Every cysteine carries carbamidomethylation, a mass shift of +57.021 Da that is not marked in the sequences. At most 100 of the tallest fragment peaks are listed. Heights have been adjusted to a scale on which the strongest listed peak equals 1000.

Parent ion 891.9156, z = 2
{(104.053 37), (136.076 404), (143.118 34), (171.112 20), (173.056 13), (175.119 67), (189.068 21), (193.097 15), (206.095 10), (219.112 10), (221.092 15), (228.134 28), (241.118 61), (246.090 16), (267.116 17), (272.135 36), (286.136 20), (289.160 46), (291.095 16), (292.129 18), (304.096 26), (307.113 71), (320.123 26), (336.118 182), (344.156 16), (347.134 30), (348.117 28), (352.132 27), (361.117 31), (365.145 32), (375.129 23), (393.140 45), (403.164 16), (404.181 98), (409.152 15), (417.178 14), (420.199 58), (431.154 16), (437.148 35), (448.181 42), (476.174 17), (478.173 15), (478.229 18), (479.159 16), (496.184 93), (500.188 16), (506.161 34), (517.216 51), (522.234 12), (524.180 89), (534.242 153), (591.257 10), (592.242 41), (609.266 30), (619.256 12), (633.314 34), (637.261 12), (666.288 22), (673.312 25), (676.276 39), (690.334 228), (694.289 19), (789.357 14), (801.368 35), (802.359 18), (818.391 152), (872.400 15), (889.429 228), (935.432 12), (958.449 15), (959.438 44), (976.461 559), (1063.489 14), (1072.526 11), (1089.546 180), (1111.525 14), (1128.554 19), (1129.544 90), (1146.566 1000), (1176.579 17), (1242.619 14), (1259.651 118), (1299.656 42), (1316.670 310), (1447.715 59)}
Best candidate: DGYMGIGLSAQGVNMNR
Estimated probability: 0.99
PTMs: none; Theoretical neutral mass: 1781.8189 Da; Cleavages seen: 15 of 16; Order not shown by the fragments: D1-G2
Peak annotations: y11 = 1146.566, y9 = 976.461, imm(Y) = 136.076, y13 = 1316.670, y6 = 690.334, y8 = 889.429, b3 = 336.118, y10 = 1089.546, y4 = 534.242, y7 = 818.391, y12 = 1259.651, a5 = 496.184, y11-NH3 = 1129.544, b5 = 524.180, y1 = 175.119, y14 = 1447.715, y3 = 420.199, y4-NH3 = 517.216, y2 = 289.160, y9-NH3 = 959.438, b7-H2O = 676.276, imm(M) = 104.053, y2-NH3 = 272.135, y7-NH3 = 801.368, y5 = 633.314, internal-GI-CO = 143.118, a6 = 609.266, internal-GIG = 228.134, internal-GYM = 352.132, y6-NH3 = 673.312, a7 = 666.288, internal-MG = 189.068, internal-GI = 171.112, y11-H2O = 1128.554, b7 = 694.289, internal-NM = 246.090, internal-SAQG = 344.156, internal-GY-CO = 193.097, internal-GYMG = 409.152, internal-GY = 221.092, y9-H2O = 958.449, y8-NH3 = 872.400, b8-H2O = 789.357, y12-NH3 = 1242.619, b2 = 173.056, b6 = 637.261, b6-H2O = 619.256, y10-NH3 = 1072.526

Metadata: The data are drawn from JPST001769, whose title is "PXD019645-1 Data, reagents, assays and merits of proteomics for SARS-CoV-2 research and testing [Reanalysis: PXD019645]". enzyme=trypsin. Spectra from Orbitrap Fusion Lumos.